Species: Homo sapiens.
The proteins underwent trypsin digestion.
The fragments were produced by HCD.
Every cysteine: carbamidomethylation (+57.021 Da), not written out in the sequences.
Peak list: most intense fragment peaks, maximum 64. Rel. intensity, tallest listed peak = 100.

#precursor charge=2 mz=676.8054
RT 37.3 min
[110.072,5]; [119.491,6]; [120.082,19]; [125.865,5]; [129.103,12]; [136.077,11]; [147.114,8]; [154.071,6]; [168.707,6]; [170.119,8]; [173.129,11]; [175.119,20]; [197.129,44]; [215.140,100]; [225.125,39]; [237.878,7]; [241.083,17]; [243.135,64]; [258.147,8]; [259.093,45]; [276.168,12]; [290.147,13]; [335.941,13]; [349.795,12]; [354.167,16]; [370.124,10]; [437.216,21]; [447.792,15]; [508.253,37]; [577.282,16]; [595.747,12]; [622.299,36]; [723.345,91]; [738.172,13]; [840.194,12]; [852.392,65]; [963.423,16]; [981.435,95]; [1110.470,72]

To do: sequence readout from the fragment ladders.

The uncharged mass of the precursor at m/z 676.8054 (2+) is 1351.596 Da.

y series | from C-terminus | start H2O + H+ (19.018):
y1 175.119: +156.101 = R
y2 290.147: +115.028 = perhaps D
y3 437.216: +147.069 = F
y4 508.253: +71.037 = A
y5 622.299: +114.046 = N
y6 723.345: +101.046 = T
y7 852.392: +129.047 = E
y8 981.435: +129.043 = E
y9 1110.470: +129.035 = E
End of the y ladder to MH+: 242.13 = perhaps E + L/I, or K + N (order unknown)

Together the steps give (242.13 Da)EEETNAF(115.028 Da)R, with each open stretch written as its mass.

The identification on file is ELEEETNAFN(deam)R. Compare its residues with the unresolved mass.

EL accounts for the 242.13 gap (calc. 242.127).
N(deam) accounts for the 115.028 gap (calc. 115.027).
Peptide mass: 1351.589 Da (calculated).

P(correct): 99%
Ion assignments:
y1	175.119
y2	290.147
y3	437.216
y4	508.253
y5	622.299
y6	723.345
y7	852.392
y8	981.435
y9	1110.470
b2	243.135
y8-H2O	963.423
b2-H2O	225.125
b3-H2O	354.167
a2	215.140
internal EE-H2O	241.083
internal EE	259.093
imm. F	120.082